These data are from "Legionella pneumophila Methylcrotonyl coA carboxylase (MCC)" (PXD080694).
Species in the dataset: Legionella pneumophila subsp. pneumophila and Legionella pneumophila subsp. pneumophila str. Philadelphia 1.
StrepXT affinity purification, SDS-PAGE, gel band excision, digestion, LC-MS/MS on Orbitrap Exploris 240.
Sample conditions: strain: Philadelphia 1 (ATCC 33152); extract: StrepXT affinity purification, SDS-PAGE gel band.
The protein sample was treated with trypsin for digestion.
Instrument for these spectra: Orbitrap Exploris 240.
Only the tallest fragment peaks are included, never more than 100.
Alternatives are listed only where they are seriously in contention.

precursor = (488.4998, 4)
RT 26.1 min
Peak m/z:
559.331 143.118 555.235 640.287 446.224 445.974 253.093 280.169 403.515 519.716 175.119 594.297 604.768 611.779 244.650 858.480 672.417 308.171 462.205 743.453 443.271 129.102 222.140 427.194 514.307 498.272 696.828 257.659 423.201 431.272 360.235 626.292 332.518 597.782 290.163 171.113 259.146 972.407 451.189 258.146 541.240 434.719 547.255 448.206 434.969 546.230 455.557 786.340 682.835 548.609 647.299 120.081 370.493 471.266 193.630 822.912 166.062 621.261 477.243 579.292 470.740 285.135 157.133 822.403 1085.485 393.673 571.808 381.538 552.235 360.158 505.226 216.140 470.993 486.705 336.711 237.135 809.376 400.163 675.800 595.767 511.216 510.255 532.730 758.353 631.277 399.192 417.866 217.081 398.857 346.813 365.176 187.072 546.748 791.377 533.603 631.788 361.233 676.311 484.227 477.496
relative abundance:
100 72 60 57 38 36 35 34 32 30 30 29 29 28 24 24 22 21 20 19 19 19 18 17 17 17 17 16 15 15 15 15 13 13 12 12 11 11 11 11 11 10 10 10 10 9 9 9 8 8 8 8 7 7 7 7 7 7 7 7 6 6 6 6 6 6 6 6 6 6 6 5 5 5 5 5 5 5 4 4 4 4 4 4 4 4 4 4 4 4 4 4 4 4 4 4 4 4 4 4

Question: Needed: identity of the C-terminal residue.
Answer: Arginine (R)

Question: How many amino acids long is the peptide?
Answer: 17 residues in total.

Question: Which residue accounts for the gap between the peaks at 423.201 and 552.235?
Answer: The observed gap, 129.034, agrees with the residue mass of glutamate (E), 129.043.

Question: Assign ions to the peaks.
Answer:
175.119 → y1+
360.235 → y2+
431.272 → y3+
216.140 → y3++
244.650 → y4++
559.331 → y5+
280.169 → y5++
672.417 → y6+
336.711 → y6++
743.453 → y7+
858.480 → y8+
498.272 → y9++
332.518 → y9+++
571.808 → y10++
381.538 → y10+++
822.403 → y14++
548.609 → y14+++
594.297 → y15+++
445.974 → y15++++
470.740 → y16++++
171.113 → b2+
308.171 → b3+
423.201 → b4+
552.235 → b5+
809.376 → b7+
547.255 → b9++
365.176 → b9+++
604.768 → b10++
403.515 → b10+++
640.287 → b11++
427.194 → b11+++
696.828 → b12++
471.266 → y4-NH3+
290.163 → b3-H2O+
595.767 → b10-H2O++
631.277 → b11-H2O++
143.118 → a2+
187.072 → int DA
237.135 → int VH
253.093 → int HD
258.146 → int EK
285.135 → int FH
400.163 → int FHD
120.081 → Imm-F
446.224 → y15++++ 13C
470.993 → y16++++ 13C
822.912 → y14++ 13C

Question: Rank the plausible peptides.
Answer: AVHDEKEFHDALAGAK[+57.0215]R, 0.90